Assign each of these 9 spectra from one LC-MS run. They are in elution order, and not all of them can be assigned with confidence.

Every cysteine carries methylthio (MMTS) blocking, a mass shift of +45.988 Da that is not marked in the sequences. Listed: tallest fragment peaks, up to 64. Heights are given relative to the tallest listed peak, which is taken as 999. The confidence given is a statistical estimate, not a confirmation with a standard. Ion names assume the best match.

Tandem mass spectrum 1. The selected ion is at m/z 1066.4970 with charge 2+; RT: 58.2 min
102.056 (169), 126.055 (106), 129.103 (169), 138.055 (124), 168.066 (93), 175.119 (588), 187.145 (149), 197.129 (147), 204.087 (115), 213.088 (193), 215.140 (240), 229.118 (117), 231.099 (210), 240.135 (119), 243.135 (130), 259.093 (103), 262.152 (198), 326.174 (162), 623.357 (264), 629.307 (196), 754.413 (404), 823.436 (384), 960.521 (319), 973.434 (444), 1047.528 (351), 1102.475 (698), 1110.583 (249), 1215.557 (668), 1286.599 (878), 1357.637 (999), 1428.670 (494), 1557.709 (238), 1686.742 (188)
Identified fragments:
175.119 → y1
262.152 → y2
629.307 → y5
973.434 → y8
1102.475 → y9
1215.557 → y10
1286.599 → y11
1357.637 → y12
1428.670 → y13
1557.709 → y14
1686.742 → y15
215.140 → b2
197.129 → b2-H2O
326.174 → b3-H2O
187.145 → a2
213.088 → internal TE-H2O
231.099 → internal TE
243.135 → internal LE
259.093 → internal EE
102.056 → imm. E
Best match: LTETEEAAALESEQHTESR with an M+1 precursor - confident, 99%
Molecular formula: C86H139N25O38
Explained intensity: 72%
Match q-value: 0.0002
Protein's organism: Gallus gallus
Neutral mass: 2130.979 Da (M+1 peak)

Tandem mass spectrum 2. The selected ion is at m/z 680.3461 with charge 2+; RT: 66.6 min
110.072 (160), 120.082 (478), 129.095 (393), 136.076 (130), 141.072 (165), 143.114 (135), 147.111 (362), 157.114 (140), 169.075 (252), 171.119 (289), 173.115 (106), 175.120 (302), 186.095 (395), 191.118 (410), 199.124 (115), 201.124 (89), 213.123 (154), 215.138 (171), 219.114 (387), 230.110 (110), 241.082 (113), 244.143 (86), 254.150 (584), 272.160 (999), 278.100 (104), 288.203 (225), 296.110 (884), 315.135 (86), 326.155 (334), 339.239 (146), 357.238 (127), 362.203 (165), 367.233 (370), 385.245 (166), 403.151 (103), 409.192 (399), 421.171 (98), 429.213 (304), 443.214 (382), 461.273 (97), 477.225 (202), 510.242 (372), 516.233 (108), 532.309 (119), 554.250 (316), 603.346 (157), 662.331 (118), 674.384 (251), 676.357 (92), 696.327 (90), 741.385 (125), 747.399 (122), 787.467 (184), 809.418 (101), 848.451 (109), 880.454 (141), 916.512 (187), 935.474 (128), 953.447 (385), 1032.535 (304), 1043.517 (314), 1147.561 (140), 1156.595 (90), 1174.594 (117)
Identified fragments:
147.111 → y1
362.203 → y4
461.273 → y5
532.309 → y6
603.346 → y7
674.384 → y8
787.467 → y9
916.512 → y10
1174.594 → y12
201.124 → y2-NH3
1156.595 → y12-H2O
Best match: GQEEELAAAVGSAK - probable, 90%
Molecular formula: C56H94N16O23
Error: +7.3 ppm
Explained intensity: 12%
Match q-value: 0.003
Neutral mass: 1358.678 Da

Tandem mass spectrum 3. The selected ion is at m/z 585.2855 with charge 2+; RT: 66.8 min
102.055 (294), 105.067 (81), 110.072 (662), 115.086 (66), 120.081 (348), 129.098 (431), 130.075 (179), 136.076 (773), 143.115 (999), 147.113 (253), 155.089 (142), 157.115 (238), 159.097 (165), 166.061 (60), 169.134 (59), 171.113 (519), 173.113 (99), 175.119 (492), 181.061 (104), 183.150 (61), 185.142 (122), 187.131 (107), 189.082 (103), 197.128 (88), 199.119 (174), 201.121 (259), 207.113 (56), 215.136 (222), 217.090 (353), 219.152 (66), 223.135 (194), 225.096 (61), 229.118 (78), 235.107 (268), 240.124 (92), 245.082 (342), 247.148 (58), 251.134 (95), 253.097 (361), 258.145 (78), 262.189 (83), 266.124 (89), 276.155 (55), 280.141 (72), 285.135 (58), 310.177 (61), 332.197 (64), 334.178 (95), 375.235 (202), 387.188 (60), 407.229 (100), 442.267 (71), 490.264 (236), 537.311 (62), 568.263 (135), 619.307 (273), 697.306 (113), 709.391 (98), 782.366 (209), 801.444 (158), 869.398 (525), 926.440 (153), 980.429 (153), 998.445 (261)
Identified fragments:
175.119 → y1
375.235 → y3
490.264 → y4
619.307 → y5
782.366 → y6
869.398 → y7
998.445 → y8
171.113 → b2
387.188 → b4
980.429 → y8-H2O
143.115 → a2
102.055 → imm. E
136.076 → imm. Y
Best match: GLESYEDLSR with an M+1 precursor - probable, 90%
Molecular formula: C49H77N13O20
Explained intensity: 40%
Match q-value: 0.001
Neutral mass: 1168.556 Da (M+1 peak)

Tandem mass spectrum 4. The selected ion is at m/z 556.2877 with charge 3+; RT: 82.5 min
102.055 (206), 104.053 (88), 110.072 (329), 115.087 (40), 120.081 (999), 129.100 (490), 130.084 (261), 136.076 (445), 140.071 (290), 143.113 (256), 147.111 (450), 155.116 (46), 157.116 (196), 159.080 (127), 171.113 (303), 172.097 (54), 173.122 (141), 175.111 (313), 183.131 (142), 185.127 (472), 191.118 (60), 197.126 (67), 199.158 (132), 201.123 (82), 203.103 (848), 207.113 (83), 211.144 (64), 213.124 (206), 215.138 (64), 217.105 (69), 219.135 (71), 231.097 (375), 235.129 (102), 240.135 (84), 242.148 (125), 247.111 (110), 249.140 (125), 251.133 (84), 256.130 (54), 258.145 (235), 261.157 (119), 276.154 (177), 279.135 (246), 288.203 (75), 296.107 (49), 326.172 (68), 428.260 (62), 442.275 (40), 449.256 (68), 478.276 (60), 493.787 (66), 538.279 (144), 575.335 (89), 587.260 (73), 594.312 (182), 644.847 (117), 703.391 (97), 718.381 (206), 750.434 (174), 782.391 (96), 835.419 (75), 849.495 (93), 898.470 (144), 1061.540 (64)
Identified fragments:
147.111 → y1
276.154 → y2
538.279 → y4
750.434 → y6
849.495 → y7
493.787 → y8^2
644.847 → y11^2
718.381 → y12^2
231.097 → b2
129.100 → y1-H2O
130.084 → y1-NH3
258.145 → y2-H2O
203.103 → a2
102.055 → imm. E
110.072 → imm. H
120.081 → imm. F
136.076 → imm. Y
Best match: TEFSTNHVLVYVEK with an M+1 precursor - confident, 99%
Molecular formula: C76H116N18O24
Explained intensity: 50%
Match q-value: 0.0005
Neutral mass: 1665.841 Da (M+1 peak)

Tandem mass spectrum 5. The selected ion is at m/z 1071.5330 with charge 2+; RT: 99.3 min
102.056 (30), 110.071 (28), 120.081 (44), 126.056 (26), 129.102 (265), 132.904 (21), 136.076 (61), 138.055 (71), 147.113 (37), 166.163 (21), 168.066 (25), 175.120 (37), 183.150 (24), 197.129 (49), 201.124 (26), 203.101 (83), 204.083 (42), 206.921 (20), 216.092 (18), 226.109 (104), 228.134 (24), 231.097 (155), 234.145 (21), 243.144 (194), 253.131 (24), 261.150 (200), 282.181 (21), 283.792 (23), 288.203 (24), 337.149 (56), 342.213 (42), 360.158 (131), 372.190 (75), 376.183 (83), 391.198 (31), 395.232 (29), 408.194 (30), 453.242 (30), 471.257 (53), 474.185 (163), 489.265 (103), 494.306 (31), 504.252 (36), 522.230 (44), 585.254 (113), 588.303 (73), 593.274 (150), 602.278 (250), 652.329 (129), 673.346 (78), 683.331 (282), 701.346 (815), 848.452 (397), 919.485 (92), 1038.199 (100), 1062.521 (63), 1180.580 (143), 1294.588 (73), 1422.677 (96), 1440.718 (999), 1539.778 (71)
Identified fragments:
147.113 → y1
376.183 → y3
489.265 → y4
652.329 → y5
848.452 → y7
919.485 → y8
1440.718 → y12
1539.778 → y13
231.097 → b2
474.185 → b4
602.278 → b5
701.346 → b6
129.102 → y1-H2O
243.144 → y2-H2O
471.257 → y4-H2O
585.254 → b5-NH3
683.331 → b6-H2O
203.101 → a2
673.346 → a6
1062.521 → parent-NH3^2
197.129 → internal VP
342.213 → internal NKV
372.190 → internal ENK
408.194 → internal PYF
522.230 → internal PYFN
588.303 → internal PVYLD
593.274 → internal PYFNA
102.056 → imm. E
120.081 → imm. F
136.076 → imm. Y
Best match: TEENKVPYFNAPVYLDNK with an M+1 precursor - confident, 99%
Molecular formula: C98H145N23O31
Explained intensity: 76%
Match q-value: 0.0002
Protein's organism: Gallus gallus
Neutral mass: 2141.051 Da (M+1 peak)

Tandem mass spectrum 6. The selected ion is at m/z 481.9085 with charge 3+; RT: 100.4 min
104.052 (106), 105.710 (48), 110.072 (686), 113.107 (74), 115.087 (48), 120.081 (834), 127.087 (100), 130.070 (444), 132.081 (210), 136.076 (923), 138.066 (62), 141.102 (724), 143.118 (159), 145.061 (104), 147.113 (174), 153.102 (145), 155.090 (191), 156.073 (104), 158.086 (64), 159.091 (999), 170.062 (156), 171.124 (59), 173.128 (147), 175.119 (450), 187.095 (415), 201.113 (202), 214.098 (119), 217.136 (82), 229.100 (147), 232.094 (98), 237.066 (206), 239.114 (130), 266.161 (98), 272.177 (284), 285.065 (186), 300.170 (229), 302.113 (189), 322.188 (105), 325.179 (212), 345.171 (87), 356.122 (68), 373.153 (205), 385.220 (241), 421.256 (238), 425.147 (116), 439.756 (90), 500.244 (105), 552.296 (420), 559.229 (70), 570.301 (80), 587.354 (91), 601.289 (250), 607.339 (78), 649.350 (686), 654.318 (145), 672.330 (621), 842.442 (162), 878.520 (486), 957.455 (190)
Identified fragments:
147.113 → y1
385.220 → y3
500.244 → y4
672.330 → y6
842.442 → y8
957.455 → y9
300.170 → b2
601.289 → b4
266.161 → y2-H2O
654.318 → y6-H2O
272.177 → a2
373.153 → internal WDA
559.229 → internal WWDA
110.072 → imm. H
159.091 → imm. W
Best match: LWWDAVATDTHK with an M+1 precursor - confident, 99%
Molecular formula: C67H95N17O19
Explained intensity: 32%
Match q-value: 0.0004
Protein's organism: Gallus gallus
Neutral mass: 1442.704 Da (M+1 peak)

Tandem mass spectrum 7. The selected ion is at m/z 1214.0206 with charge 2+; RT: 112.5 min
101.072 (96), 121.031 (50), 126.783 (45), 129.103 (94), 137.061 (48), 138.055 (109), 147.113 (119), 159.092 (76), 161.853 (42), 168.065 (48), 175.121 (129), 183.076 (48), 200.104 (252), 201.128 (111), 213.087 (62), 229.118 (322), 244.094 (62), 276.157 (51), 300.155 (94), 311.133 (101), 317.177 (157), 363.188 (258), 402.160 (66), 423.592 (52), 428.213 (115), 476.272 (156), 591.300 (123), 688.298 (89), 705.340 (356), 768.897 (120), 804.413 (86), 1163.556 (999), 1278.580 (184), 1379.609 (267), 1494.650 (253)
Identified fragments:
147.113 → y1
276.157 → y2
363.188 → y3
476.272 → y4
591.300 → y5
705.340 → y6
804.413 → y7
1163.556 → y10
1278.580 → y11
1494.650 → y13
229.118 → b2
300.155 → b3
428.213 → b4
129.103 → y1-H2O
200.104 → internal AQ
213.087 → internal DP
402.160 → internal AQSD
101.072 → imm. Q
159.092 → imm. W
Best match: VEAQSDDWDTDPDFVNDISEK with an M+2 precursor - confident, 99%
Molecular formula: C103H149N25O43
Explained intensity: 72%
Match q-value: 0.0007
Protein's organism: Gallus gallus
Neutral mass: 2426.027 Da (M+2 peak)

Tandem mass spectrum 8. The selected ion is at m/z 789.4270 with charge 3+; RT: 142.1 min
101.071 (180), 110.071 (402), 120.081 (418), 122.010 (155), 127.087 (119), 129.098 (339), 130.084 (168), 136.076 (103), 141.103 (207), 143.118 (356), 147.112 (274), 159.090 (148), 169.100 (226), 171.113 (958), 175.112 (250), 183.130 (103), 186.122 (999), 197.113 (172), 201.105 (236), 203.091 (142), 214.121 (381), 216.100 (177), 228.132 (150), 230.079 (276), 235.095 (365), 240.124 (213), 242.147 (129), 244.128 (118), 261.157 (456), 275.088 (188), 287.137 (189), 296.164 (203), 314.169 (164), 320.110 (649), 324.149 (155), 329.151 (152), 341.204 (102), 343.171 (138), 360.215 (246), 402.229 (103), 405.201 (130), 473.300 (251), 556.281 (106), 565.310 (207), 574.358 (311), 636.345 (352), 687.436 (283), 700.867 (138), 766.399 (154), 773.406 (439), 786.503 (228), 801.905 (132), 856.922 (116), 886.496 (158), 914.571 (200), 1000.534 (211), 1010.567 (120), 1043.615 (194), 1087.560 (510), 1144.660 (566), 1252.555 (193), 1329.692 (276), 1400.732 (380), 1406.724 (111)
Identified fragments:
147.112 → y1
261.157 → y2
171.113 → b2
228.132 → b3
1329.692 → b13
130.084 → y1-NH3
244.128 → y2-NH3
143.118 → a2
343.171 → internal GRE
120.081 → imm. F
136.076 → imm. Y
Best match: LGGLPDGTLGREYIRFLEDNK with an M+3 precursor - possible, 45%
Neutral mass: 2365.259 Da (M+3 peak)

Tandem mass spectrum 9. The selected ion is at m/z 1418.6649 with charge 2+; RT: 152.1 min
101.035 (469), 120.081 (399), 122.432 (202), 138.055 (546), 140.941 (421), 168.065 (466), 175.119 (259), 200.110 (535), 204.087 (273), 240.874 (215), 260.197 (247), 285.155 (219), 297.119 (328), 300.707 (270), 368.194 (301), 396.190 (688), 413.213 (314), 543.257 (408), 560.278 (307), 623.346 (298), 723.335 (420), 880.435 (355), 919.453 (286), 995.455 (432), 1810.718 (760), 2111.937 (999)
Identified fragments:
260.197 → y2
880.435 → y8
995.455 → y9
413.213 → b4
560.278 → b5
723.335 → b6
297.119 → b3-NH3
396.190 → b4-NH3
543.257 → b5-NH3
285.155 → internal ANV
120.081 → imm. F
Best match: QANVFYPNVN(deam)VVSNYMDFDDSGVLK - unlikely, 35%; QANVFYPNVNVVSNYMDFDDSGVLK with an M+1 precursor - unlikely, 25%; QANVFYPN(deam)VNVVSNYMDFDDSGVLK - unlikely, 15%; QANVFYPNVNVVSN(deam)YMDFDDSGVLK - unlikely, 10%
Protein's organism: Gallus gallus
Neutral mass: 2835.315 Da

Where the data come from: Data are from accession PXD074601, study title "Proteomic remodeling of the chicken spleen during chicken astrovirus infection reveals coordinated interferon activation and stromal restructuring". Species: Gallus gallus. Conditions of this sample: strain: specific-pathogen-free White Leghorn; material: spleen; time: 4 days post-infection. The enzyme used for digestion was trypsin. Acquisition was done on Q Exactive.